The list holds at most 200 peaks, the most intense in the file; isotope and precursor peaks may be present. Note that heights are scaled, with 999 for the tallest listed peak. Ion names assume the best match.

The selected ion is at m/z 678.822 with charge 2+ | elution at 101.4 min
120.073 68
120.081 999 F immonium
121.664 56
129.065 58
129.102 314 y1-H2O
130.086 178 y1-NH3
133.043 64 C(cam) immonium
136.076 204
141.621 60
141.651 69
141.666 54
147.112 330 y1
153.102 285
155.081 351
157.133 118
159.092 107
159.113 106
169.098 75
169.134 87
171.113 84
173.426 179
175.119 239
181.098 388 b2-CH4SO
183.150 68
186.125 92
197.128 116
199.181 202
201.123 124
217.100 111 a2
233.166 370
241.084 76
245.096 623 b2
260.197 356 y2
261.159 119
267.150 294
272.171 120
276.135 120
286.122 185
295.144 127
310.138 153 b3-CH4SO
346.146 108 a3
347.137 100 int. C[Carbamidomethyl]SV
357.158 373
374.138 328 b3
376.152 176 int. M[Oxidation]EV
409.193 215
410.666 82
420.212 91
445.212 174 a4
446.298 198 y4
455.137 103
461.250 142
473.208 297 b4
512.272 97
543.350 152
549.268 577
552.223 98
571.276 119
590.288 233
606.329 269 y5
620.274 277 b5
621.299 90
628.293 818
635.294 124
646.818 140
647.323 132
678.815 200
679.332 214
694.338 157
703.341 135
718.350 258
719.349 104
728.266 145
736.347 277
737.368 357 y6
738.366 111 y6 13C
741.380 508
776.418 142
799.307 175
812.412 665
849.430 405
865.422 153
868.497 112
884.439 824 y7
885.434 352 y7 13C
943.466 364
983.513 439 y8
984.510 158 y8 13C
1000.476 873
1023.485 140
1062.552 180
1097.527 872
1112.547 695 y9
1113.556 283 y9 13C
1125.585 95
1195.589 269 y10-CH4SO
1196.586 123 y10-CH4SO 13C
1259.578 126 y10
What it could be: {"PM[Oxidation]EVFMC[Carbamidomethyl]SVLK": "confident"}
Mods: oxidation on M2 and carbamidomethylation on C7
Calculated monoisotopic mass: 1355.6288 Da
Intensity explained: 40%
Backbone bonds with an ion: 9 of 10
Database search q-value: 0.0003
Protein match: Small COPII coat GTPase SAR1A (SAR1A, Q9NR31)
Location: 172-182

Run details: organism=Homo sapiens. Recorded for this sample: strain: HEK293T; material: cells; genotype: 3x-FLAG-viperin overexpression; treatment: anti-FLAG pull-down; extract: anti-FLAG immunoprecipitation. Protease for the digest: trypsin. The fragmentation method was HCD, and the measurements were made on Orbitrap Fusion.